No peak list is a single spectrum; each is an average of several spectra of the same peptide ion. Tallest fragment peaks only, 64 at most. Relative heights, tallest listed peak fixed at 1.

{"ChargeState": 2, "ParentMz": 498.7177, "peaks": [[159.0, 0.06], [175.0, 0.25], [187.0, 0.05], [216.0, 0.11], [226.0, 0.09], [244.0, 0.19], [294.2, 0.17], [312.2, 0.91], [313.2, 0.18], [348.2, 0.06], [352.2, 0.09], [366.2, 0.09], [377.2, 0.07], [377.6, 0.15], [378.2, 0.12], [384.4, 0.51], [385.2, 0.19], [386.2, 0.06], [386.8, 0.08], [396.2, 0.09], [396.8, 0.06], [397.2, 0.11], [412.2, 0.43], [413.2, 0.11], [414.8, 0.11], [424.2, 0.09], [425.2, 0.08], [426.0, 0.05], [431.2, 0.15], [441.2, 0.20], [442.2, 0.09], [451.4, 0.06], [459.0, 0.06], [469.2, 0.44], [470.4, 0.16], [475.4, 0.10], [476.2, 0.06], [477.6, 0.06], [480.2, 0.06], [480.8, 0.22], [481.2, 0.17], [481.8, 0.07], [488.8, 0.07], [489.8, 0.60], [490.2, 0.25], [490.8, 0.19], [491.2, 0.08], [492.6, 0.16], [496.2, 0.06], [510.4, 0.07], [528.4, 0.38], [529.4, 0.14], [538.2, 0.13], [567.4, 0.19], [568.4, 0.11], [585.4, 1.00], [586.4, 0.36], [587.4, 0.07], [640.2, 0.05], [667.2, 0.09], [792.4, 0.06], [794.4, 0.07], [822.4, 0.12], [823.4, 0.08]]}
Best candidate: Q[-17.0265]GGWGSEHR
Reliability: 0.99
PTMs: cyclisation to pyroglutamate on Q1 | Molecular formula: C42H57N15O14 | Explained intensity: 56%
Peaks accounted for: 585.4 y5, 312.2 y2, 489.8 parent-H2O(2+), 469.2 b5, 412.2 b4, 528.4 y4, 586.4 y5 M+1, 175.0 y1, 441.2 y3, 294.2 y2-H2O, 470.4 b5 M+1, 529.4 y4 M+1, 538.2 b6-H2O, 822.4 b8, 414.8 y7(2+), 413.2 b4 M+1, 667.2 b7-H2O, 424.2 y3-NH3, 226.0 b3, 823.4 b8 M+1, 510.4 y4-H2O, 794.4 a8, 159.0 imm. W

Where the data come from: The sample was obtained from Danio rerio. MS2 fragmentation method: CID. Fragments were measured at unit resolution, so match them within 0.5 m/z.